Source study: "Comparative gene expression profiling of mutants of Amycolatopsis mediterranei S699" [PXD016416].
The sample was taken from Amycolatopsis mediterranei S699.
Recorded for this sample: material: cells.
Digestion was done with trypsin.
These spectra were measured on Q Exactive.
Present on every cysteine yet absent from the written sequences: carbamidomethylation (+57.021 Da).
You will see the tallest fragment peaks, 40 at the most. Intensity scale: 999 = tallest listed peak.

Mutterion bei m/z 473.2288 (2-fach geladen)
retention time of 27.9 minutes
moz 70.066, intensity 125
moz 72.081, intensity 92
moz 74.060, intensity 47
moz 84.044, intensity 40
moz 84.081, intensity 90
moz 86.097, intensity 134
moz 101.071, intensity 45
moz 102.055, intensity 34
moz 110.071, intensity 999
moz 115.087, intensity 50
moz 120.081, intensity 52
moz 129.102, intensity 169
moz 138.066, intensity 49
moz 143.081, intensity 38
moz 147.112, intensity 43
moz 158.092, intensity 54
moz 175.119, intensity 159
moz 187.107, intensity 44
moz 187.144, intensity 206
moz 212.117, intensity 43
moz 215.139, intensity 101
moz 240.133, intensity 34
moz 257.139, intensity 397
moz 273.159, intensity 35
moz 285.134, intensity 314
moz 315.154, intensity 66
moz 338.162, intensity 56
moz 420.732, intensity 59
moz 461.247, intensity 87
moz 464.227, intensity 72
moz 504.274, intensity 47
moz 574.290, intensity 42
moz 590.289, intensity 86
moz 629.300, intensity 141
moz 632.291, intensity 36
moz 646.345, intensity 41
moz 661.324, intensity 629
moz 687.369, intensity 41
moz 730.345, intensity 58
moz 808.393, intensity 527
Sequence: HFAEQSAR
Assignment confidence: 99%
Modifications: none
Molecular formula: C40H60N14O13
Precursor mass error: -3.6 ppm
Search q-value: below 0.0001
Protein's organism: Amycolatopsis mediterranei
Neutral mass: 944.443 Da
Residues whose order the peaks leave open: Q5-A7
Fragment assignments: immonium E-H2O (84.044), immonium Q (101.071), immonium E (102.055), immonium H (110.071), immonium F (120.081), y1-NH3 (158.092), y1 (175.119), a2 (257.139), b2 (285.134), b3-H2O (338.162), y4 (461.247), precursor-H2O²⁺ (464.227), y5 (590.289), y6 (661.324), y7 (808.393)